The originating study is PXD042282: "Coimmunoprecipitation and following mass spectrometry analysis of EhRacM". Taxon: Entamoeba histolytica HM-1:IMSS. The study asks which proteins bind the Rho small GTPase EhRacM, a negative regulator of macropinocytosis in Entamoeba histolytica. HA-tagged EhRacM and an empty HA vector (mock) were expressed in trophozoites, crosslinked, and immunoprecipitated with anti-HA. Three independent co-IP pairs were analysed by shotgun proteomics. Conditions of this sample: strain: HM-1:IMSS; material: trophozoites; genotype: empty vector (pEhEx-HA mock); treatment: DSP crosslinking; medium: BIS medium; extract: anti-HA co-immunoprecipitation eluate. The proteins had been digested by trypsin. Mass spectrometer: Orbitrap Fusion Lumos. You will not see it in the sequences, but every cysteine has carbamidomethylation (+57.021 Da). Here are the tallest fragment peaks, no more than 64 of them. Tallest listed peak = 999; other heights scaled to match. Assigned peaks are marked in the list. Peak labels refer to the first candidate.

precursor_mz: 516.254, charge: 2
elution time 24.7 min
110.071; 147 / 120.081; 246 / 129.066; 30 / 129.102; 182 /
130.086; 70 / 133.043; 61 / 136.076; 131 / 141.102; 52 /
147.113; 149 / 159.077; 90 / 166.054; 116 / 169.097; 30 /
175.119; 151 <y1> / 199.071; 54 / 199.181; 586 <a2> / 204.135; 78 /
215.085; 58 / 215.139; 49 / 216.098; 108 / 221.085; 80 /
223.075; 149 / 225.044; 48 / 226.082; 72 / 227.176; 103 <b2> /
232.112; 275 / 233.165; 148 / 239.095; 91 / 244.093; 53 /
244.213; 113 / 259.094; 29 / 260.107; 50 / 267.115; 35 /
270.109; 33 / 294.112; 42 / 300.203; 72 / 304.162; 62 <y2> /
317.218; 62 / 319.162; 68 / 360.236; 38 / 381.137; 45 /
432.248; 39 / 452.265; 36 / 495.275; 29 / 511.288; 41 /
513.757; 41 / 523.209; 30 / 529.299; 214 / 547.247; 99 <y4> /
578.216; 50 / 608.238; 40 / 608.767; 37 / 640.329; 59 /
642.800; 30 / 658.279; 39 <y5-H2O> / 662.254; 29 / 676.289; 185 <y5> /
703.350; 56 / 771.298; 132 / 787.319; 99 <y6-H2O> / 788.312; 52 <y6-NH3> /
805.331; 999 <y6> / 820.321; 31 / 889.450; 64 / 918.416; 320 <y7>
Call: IIEENEER
Assignment confidence: 99%
Modified residues: none
Formula: C42H70N12O18
Monoisotopic mass: 1030.4931 Da
Cleavages seen: 6 of 7
Protein: Rad50/SbcC-type AAA domain-containing protein (EHI_079960, C4M2L7)
Location: 679-686
Precursor neutral mass: 1030.493 Da